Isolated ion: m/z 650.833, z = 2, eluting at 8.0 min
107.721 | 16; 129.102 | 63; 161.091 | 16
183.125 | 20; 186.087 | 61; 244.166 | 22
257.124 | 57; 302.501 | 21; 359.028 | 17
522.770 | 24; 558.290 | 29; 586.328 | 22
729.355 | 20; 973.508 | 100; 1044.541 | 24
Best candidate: ANAAGGSSRPSTPK (confidence 90%)
Modifications: none
Elemental formula: C52H89N19O20
Calculated monoisotopic mass: 1299.6531 Da
Share of listed intensity explained: 74%
Bond coverage: 4 of 13
Neutral mass: 1299.651 Da
Order not fixed by the main ion series: A1-N2, G5-T12, P13-K14
Explained peaks:
129.102 → y1-H2O+
186.087 → b2+
244.166 → y2+
257.124 → b3+
522.770 → y11++
558.290 → y12++
973.508 → y10+
1044.541 → y11+

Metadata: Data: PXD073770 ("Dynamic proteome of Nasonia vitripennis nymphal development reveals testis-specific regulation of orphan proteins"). Species sampled: Nasonia vitripennis. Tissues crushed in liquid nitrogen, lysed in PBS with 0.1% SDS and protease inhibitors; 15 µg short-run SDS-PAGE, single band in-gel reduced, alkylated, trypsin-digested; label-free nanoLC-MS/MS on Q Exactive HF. Digested with trypsin. Source instrument: Q Exactive HF.